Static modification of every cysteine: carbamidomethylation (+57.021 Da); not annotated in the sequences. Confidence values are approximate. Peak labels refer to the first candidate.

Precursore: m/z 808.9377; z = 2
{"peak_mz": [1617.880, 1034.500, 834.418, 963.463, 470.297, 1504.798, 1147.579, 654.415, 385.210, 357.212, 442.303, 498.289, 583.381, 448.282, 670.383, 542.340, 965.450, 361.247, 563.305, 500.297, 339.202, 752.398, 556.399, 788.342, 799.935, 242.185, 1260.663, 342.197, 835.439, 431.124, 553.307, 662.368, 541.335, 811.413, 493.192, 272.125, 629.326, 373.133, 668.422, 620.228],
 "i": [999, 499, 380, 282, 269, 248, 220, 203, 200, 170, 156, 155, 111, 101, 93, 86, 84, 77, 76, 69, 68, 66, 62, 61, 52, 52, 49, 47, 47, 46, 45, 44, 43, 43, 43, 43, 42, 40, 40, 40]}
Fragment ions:
- 834.418: y8
- 1034.500: y10 +P[+15.9949]S
- 1147.579: y11 +L
- 1260.663: y12 +L
- 752.398: y14^2 +KD
- 242.185: b2 +IK
- 357.212: b3 +D
- 470.297: b4 +L
- 583.381: b5 +L
- 339.202: b3-18
- 442.303: a4
- 799.935: p-18^2
Best match: IKDLLP[+15.9949]SGAIDAMTR
Certainty: long shot
Other contenders: IKDLLPSGAIDAM[+15.9949]TR [long shot]
Observed mass: 1615.861 Da

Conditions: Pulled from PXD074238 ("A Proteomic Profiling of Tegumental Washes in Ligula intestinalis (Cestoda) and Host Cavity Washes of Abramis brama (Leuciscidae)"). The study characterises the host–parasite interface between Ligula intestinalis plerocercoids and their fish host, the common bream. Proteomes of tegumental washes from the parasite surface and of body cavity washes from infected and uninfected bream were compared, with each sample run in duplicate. Sample details: extract: PBS wash with protease inhibitors. The proteins were cleaved with trypsin. These spectra were measured on timsTOF Pro.